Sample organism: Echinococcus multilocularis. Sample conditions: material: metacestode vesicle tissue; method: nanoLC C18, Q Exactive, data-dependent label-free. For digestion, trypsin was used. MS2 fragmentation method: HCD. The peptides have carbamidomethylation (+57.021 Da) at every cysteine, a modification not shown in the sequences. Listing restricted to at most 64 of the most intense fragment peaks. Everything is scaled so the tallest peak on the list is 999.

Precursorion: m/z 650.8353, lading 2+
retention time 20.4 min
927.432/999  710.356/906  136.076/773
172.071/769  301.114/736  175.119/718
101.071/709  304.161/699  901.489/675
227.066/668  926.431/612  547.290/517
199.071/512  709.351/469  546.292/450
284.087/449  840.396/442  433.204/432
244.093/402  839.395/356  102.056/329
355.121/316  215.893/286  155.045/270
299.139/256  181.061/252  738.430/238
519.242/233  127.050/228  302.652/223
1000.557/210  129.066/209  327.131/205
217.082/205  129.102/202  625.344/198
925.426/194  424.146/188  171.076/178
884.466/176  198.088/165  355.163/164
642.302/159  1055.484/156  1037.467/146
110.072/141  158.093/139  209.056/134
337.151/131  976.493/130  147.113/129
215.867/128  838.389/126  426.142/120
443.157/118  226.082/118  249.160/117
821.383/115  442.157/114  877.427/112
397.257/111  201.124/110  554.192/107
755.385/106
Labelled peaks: 102.056 (immonium E) | 110.072 (immonium H) | 129.102 (y1-H2O) | 136.076 (immonium Y) | 147.113 (y1) | 155.045 (b2-NH3) | 172.071 (b2) | 284.087 (b3-NH3) | 301.114 (b3) | 397.257 (y3) | 625.344 (y5) | 738.430 (y6) | 884.466 (y7-NH3) | 901.489 (y7) | 1000.557 (y8)
Leading candidate: GNEVYLNNHLK (secure, 99%)
Chemical formula: C57H89N17O18; Monoisotopic mass: 1299.6571 Da; Precursor error: -0.8 ppm; Share of listed intensity explained: 27%; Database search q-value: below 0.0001; Neutral mass: 1299.656 Da